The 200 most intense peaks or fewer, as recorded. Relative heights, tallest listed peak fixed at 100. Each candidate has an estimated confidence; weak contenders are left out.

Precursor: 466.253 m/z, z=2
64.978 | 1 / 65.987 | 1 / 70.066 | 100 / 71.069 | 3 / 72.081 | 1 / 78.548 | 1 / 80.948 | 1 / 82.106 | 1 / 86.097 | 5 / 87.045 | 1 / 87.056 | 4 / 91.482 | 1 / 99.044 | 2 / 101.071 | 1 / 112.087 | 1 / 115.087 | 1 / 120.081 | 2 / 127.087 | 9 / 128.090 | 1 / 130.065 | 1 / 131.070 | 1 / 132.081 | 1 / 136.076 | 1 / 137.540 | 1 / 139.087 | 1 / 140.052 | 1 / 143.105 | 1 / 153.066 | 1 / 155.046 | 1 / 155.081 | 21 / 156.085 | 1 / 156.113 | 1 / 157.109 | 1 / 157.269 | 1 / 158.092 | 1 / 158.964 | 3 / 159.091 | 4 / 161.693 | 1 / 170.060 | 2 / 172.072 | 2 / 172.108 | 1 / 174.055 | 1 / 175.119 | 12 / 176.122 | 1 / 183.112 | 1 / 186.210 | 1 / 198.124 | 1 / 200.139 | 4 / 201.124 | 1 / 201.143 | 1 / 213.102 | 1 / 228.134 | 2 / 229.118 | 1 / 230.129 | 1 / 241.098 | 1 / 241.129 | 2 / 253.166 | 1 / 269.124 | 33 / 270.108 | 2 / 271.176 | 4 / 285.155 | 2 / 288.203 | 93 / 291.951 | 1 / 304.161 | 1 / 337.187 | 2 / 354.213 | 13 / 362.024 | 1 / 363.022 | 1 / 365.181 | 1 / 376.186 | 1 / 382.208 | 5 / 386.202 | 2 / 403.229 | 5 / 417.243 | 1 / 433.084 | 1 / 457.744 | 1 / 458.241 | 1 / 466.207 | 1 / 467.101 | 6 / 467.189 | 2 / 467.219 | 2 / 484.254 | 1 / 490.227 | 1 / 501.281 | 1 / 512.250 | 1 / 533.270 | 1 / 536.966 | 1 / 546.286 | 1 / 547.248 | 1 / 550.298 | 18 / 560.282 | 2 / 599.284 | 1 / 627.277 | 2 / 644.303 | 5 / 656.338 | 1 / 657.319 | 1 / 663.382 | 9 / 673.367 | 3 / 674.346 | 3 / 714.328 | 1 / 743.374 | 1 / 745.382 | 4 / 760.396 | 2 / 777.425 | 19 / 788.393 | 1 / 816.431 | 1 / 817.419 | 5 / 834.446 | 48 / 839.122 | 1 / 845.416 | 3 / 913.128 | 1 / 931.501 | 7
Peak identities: [(175.119, "y1 +R"), (288.203, "y2 +I"), (403.229, "y3 +D"), (550.298, "y4 +F"), (663.382, "y5 +I"), (777.425, "y6 +N"), (834.446, "y7 +G"), (155.081, "b2 +PG"), (269.124, "b3 +N"), (382.208, "b4 +I"), (644.303, "b6 +FD"), (157.109, "y1-H2O"), (158.092, "y1-NH3"), (271.176, "y2-NH3"), (386.202, "y3-NH3"), (533.270, "y4-NH3"), (760.396, "y6-NH3"), (816.431, "y7-H2O"), (817.419, "y7-NH3"), (365.181, "b4-NH3"), (512.250, "b5-NH3"), (627.277, "b6-NH3"), (127.087, "a2"), (241.129, "a3"), (354.213, "a4"), (457.744, "parent-NH3++"), (931.501, "parent"), (172.072, "internal GN"), (200.139, "internal NI-CO"), (201.124, "internal DI-CO"), (228.134, "internal NI"), (229.118, "internal DI"), (285.155, "internal GNI"), (376.186, "internal IFD"), (490.227, "internal NIFD"), (70.066, "imm P"), (86.097, "imm L/I"), (87.056, "imm N"), (112.087, "imm R-NH3"), (120.081, "imm F"), (71.069, "imm P 13C"), (128.090, "a2 13C"), (156.085, "b2 13C"), (176.122, "y1 13C"), (201.143, "internal NI-CO 13C")]
Assignment: PGNIFDIR, very strong
Modifications: none; Elemental formula: C42H66N12O12; Backbone bonds with an ion: 7 of 7; Source protein: Ammonia monooxygenase subunit B (amoB, A0A060HVN7); Location: 99-106; Organism: Nitrososphaera viennensis; Cleavage: one end was not made by the enzyme; Residues the ladder does not order: none

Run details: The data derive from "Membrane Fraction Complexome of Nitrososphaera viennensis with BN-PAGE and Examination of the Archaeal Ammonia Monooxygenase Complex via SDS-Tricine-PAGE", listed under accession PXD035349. Taxon: Nitrososphaera viennensis EN76. Sample conditions: strain: EN76; material: membrane fraction; medium: freshwater medium with ammonium chloride and pyruvate; setting: continuous bioreactor culture; extract: n-dodecyl-beta-D-maltoside solubilised membrane proteins, gel bands. The peptides result from digestion with trypsin. MS used: Q Exactive HF. Fragments with a clear isotope pattern were recalculated as singly charged ions.